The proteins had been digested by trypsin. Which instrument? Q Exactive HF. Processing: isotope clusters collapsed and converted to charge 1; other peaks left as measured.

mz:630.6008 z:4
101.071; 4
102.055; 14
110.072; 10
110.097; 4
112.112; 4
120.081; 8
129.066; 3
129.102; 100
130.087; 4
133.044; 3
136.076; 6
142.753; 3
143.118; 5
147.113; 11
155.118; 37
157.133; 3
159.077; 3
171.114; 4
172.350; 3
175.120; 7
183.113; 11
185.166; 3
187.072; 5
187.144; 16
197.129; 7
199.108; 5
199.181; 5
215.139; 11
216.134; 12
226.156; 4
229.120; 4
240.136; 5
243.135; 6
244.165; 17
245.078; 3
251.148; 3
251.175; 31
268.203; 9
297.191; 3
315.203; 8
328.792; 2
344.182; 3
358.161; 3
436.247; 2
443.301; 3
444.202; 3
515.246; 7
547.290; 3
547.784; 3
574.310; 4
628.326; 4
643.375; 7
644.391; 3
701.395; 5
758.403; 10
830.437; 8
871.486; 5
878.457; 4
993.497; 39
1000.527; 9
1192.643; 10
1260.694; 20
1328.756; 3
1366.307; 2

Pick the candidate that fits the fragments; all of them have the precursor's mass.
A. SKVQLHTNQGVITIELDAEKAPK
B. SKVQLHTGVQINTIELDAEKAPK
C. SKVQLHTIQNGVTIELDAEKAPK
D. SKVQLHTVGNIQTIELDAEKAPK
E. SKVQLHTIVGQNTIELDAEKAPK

Option A. b and y ions matched: 12 for A, 10 for B, 10 for C, 10 for D and 10 for E.

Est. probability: 99%
Assignments: 101.071 is immonium Q | 102.055 is immonium E | 110.072 is immonium H | 129.102 is y1-H2O+ | 130.087 is y1-NH3+ | 147.113 is y1+ | 199.108 is b2-NH3+ | 216.134 is b2+ | 226.156 is y2-H2O+ | 244.165 is y2+ | 297.191 is b3-H2O+ | 315.203 is b3+ | 344.182 is internal TIE | 358.161 is internal ELD | 436.247 is y8++ | 443.301 is y4+ | 547.290 is b10++ | 643.375 is y6+ | 758.403 is y7+ | 871.486 is y8+ | 1000.527 is y9+ | 1192.643 is b11+